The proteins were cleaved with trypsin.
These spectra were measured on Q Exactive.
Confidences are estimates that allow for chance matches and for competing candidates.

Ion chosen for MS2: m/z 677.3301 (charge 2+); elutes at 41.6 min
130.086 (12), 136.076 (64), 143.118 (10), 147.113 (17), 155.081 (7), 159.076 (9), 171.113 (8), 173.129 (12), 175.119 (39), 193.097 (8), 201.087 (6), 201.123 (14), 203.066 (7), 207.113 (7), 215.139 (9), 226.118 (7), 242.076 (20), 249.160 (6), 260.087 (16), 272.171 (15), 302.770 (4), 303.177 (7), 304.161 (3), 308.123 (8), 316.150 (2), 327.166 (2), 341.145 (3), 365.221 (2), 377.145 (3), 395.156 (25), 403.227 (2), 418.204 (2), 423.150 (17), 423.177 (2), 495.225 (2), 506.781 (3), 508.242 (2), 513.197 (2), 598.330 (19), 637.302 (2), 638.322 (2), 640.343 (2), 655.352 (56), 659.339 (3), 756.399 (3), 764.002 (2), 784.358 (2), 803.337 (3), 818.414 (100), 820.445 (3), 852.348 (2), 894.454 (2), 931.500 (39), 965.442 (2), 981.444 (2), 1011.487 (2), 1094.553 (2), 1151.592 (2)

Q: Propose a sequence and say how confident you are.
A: DSGYIYGPTQPR
Assignment confidence: confident, 99%
Runners-up: none

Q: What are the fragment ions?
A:
818.414,y7
136.076,Imm-Y
655.352,y6
175.119,y1
931.500,y8
395.156,a4
242.076,b3-H2O
598.330,y5
423.150,b4
260.087,b3
272.171,y2
308.123,int(SGY)
155.081,int(GP)
226.118,int(QP)
203.066,b2
1151.592,y10
327.166,int(PTQ)
1094.553,y9
638.322,y6-NH3

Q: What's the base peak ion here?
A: m/z 818.414 is due to y7, that is, the last 7 residues (YGPTQPR), charge 1+.

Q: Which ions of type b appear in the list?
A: b2, b3 and b4.